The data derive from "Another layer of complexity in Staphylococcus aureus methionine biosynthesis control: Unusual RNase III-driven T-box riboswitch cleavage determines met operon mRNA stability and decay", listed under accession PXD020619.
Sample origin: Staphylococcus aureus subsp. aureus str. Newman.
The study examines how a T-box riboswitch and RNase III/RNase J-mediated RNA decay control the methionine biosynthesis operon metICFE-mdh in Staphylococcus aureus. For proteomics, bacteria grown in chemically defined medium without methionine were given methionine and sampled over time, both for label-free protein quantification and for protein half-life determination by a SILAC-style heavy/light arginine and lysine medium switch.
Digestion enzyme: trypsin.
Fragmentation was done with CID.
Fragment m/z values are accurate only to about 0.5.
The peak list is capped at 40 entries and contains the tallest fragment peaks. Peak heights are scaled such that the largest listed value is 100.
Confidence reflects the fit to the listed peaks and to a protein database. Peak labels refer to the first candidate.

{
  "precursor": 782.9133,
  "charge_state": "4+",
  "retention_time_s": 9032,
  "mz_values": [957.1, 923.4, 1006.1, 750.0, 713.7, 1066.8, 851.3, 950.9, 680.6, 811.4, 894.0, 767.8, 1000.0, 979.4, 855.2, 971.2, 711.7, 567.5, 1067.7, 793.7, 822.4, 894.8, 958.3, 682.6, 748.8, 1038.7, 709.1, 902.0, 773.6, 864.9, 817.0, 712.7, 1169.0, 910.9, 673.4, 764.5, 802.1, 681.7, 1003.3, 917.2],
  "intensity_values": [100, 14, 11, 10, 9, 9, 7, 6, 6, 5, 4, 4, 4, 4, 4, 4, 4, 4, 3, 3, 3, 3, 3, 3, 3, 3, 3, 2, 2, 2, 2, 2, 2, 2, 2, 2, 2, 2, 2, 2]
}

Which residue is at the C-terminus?
It is lysine (K).

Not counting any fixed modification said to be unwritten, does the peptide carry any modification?
Yes, the peptide bears a heavy SILAC label on K14 and a heavy SILAC label on K29.

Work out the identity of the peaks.
| m/z | ion |
|---|---|
| 567.5 | y5+ |
| 680.6 | y6+ +L |
| 793.7 | y7+ +I |
| 864.9 | y8+ +A |
| 1066.8 | y10+ +SD |
| 971.2 | y18++ |
| 923.4 | y26+++ |
| 957.1 | y27+++ +T |
| 1006.1 | y28+++ +F |
| 764.5 | b7+ |
| 681.7 | y6+ isotope |
| 1067.7 | y10+ isotope |

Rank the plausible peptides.
1. LFTSESVTEGHPDK(+8)IADQVSDAILDAILK(+8) (99%)

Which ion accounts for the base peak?
The ion at m/z 957.1 is y27+++, corresponding to the last 27 residues (TSESVTEGHPDKIADQVSDAILDAILK), charge 3+.